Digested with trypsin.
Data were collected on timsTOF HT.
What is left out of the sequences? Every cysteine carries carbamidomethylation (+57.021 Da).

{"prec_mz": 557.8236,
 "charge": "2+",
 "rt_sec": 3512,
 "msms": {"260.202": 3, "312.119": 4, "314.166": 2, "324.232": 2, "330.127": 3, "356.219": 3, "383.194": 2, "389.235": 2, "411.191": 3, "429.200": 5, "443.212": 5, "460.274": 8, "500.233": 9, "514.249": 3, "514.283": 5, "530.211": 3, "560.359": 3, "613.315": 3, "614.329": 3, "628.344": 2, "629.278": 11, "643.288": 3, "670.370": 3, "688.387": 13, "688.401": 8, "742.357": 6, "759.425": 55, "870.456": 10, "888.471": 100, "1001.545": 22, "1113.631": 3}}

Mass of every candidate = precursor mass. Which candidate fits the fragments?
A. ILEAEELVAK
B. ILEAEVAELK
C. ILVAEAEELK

Pick B, ILEAEVAELK. b and y ions that find a matching peak: 5 for A, 8 for B and 4 for C.

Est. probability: 0.99
Matched peaks: 260.20 -> y2 +LK | 389.24 -> y3 +E | 460.27 -> y4 +A | 688.39 -> y6 +EV | 759.43 -> y7 +A | 888.47 -> y8 +E | 1001.55 -> y9 +L | 356.22 -> b3 +ILE | 670.37 -> y6-18 | 870.46 -> y8-18 | 312.12 -> int(EAE-18) | 330.13 -> int(EAE) | 429.20 -> int(EAEV) | 443.21 -> int(LEAE)